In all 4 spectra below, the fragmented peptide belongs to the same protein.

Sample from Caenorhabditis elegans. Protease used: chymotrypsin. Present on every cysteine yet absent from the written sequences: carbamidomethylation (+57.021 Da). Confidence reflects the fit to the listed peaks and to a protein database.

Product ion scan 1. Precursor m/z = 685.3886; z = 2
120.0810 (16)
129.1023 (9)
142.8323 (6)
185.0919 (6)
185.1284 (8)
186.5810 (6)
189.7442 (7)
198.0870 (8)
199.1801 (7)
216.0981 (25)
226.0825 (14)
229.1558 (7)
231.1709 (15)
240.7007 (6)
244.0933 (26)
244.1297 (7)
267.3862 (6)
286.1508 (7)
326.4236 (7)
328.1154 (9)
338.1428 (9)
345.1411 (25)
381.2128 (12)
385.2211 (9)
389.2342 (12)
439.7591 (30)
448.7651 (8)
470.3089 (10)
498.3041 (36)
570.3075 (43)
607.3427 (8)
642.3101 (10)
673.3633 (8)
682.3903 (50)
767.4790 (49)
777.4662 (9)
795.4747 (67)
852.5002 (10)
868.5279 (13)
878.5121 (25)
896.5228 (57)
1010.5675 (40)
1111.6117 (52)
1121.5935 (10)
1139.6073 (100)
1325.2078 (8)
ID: ERVLPSITNEVL, probability 99%
Marked peaks: y2+ 231.1709, b2+ 286.1508, b3+ 385.2211, b4+ 498.3041, b6+ 682.3903, b7+ 795.4747, b8+ 896.5228, b8++ 448.7651, b9+ 1010.5675, b10+ 1139.6073, b10++ 570.3075, b7-H2O+ 777.4662, b7-H2O++ 389.2342, b8-H2O+ 878.5121, b8-H2O++ 439.7591, b10-H2O+ 1121.5935, a4+ 470.3089, a7+ 767.4790, a8+ 868.5279, a10+ 1111.6117, PS internal 185.0919, TN-H2O internal 198.0870, TN internal 216.0981, NE-H2O internal 226.0825, NE internal 244.0933, TNE internal 345.1411, PSITNE internal 642.3101

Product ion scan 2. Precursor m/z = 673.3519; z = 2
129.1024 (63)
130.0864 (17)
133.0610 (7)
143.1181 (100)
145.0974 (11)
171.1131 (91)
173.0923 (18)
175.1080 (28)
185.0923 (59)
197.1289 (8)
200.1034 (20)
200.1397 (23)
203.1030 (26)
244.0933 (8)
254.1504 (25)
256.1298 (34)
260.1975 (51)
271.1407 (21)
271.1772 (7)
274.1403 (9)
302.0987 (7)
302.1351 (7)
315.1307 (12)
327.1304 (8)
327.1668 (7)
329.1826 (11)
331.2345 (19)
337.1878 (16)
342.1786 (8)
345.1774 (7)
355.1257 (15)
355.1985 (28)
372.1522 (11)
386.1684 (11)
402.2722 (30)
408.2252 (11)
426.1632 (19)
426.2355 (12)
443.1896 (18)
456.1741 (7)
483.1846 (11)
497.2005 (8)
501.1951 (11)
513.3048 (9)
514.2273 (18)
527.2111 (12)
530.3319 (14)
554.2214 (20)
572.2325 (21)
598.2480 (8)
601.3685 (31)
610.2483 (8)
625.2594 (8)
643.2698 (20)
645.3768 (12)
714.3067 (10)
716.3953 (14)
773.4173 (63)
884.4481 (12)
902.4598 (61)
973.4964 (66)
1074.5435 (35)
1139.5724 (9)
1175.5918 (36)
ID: AVTTAEGDAQAAKL, probability 99%
Marked peaks: y2+ 260.1975, y3+ 331.2345, y4+ 402.2722, y5+ 530.3319, y6+ 601.3685, y7+ 716.3953, y8+ 773.4173, y9+ 902.4598, y10+ 973.4964, y11+ 1074.5435, y12+ 1175.5918, b2+ 171.1131, y5-NH3+ 513.3048, y9-H2O+ 884.4481, b3-H2O+ 254.1504, b4-H2O+ 355.1985, b5-H2O+ 426.2355, a2+ 143.1181, TA-CO internal 145.0974, TA internal 173.0923, TT-CO internal 175.1080, TT-H2O internal 185.0923, AQ internal 200.1034, AK internal 200.1397, TT internal 203.1030, GDA internal 244.0933, TTA-H2O internal 256.1298, AQA internal 271.1407, AAK internal 271.1772, TTA internal 274.1403, EGD internal 302.0987, TAE internal 302.1351, DAQ internal 315.1307, AQAA internal 342.1786, GDAQ internal 372.1522, DAQA internal 386.1684

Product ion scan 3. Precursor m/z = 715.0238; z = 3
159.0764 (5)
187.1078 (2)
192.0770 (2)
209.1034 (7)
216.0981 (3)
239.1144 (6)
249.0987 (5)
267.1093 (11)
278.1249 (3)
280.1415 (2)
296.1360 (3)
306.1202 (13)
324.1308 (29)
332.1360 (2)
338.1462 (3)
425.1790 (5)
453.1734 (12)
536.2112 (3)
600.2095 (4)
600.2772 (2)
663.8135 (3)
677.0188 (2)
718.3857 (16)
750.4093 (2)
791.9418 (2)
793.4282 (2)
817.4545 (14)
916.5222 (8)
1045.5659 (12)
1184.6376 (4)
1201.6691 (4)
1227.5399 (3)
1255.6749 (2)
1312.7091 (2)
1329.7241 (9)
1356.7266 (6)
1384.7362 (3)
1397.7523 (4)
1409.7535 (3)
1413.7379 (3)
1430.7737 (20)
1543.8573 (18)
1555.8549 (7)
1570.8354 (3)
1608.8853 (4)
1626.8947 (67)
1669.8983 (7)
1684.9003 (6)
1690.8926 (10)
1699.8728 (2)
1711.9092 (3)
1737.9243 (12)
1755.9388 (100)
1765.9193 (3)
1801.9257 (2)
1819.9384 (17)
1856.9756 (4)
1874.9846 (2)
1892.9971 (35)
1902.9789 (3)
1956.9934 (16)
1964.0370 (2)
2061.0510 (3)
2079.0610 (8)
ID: DAHEM[Oxidation]ITQREVVSQRASVA, probability 99%
Marked peaks: y7+ 718.3857, y8+ 817.4545, y9+ 916.5222, y10+ 1045.5659, y11+ 1201.6691, y12+ 1329.7241, y13+ 1430.7737, y14+ 1543.8573, y15+ 1690.8926, y16+ 1819.9384, y17+ 1956.9934, b3+ 324.1308, b4+ 453.1734, b5+ 600.2095, b10+ 1227.5399, b11++ 663.8135, y11-NH3+ 1184.6376, y12-NH3+ 1312.7091, y13-NH3+ 1413.7379, y15-CH4SO+ 1626.8947, y16-CH4SO+ 1755.9388, y16-H2O+ 1801.9257, y17-CH4SO+ 1892.9971, y18-CH4SO+ 1964.0370, b3-H2O+ 306.1202, b5-CH4SO+ 536.2112, a2+ 159.0764, a3+ 296.1360, a4+ 425.1790, AHE internal 338.1462

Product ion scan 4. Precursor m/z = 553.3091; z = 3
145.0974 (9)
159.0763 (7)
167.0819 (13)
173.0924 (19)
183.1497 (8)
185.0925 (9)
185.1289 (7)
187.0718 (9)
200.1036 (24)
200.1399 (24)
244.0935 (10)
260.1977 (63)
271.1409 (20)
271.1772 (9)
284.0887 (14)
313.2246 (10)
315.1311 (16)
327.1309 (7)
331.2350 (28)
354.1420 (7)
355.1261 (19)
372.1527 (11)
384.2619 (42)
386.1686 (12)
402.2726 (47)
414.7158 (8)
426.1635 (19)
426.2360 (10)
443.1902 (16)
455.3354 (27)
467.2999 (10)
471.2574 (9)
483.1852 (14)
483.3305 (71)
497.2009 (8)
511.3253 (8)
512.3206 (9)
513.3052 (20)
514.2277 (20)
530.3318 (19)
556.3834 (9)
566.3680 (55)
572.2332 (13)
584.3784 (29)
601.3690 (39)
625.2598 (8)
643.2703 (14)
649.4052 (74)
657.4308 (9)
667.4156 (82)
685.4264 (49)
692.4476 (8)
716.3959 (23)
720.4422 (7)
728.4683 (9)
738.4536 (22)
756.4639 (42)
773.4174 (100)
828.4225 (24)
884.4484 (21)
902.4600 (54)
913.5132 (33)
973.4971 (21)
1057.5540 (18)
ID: KIAAVTTAEGDAQAAKL, probability 99%
Marked peaks: y2+ 260.1977, y3+ 331.2350, y4+ 402.2726, y5+ 530.3318, y6+ 601.3690, y7+ 716.3959, y8+ 773.4174, y9+ 902.4600, y10+ 973.4971, b3+ 313.2246, b4+ 384.2619, b5+ 483.3305, b6+ 584.3784, b7+ 685.4264, b8+ 756.4639, b11+ 1057.5540, y5-NH3+ 513.3052, y9-H2O+ 884.4484, b6-H2O+ 566.3680, b7-H2O+ 667.4156, b8-H2O+ 738.4536, a5+ 455.3354, a6+ 556.3834, a7+ 657.4308, a8+ 728.4683, TA-CO internal 145.0974, EG-CO internal 159.0763, TA internal 173.0924, IA internal 185.1289, EG internal 187.0718, AQ internal 200.1036, AK internal 200.1399, GDA internal 244.0935, AQA internal 271.1409, AAK internal 271.1772, DAQ internal 315.1311, GDAQ internal 372.1527, DAQA internal 386.1686

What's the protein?
Mitochondrial prohibitin complex protein 1 (phb-1, Q9BKU4).

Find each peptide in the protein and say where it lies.
ERVLPSITNEVL (119-130), DAHEMITQREVVSQRASVA (138-156), KIAAVTTAEGDAQAAKL (210-226), AVTTAEGDAQAAKL (213-226).

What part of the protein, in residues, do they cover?
48 of 275 residues; coverage 17%.